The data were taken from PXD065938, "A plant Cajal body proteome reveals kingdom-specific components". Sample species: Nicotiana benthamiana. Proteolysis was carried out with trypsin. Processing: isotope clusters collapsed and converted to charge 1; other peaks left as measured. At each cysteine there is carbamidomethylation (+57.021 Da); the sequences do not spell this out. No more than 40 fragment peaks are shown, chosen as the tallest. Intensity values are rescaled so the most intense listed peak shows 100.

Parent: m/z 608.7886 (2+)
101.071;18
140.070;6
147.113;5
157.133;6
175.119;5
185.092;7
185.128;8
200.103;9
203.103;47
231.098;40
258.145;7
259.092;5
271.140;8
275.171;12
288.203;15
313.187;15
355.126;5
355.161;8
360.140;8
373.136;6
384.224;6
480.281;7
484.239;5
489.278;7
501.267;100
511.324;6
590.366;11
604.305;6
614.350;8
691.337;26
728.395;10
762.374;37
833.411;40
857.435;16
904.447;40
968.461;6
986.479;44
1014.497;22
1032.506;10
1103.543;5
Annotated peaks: {"y1 +K": 147.113, "y2 +Q": 275.171, "y4 +PE": 501.267, "y5 +I": 614.350, "y6 +N": 728.395, "y7 +E": 857.435, "y8 +E": 986.479, "b2 +TE": 231.098, "b3 +E": 360.140, "y2-NH3": 258.145, "y4-NH3": 484.239, "y8-H2O": 968.461, "a2": 203.103, "int EE": 259.092, "int EEN-H2O": 355.126, "int PEQ": 355.161, "int EEN": 373.136, "immonium Q": 101.071}
Peptide call: TEEENIPEQK
Assignment confidence: high
Modified residues: none
Molecular formula: C50H81N13O22
Monoisotopic mass: 1215.5619 Da
Precursor mass error: +0.6 ppm
Bonds covered: 7 of 9
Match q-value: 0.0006
Measured neutral mass: 1215.563 Da
Order not fixed by the main ion series: T1-E2, P7-E8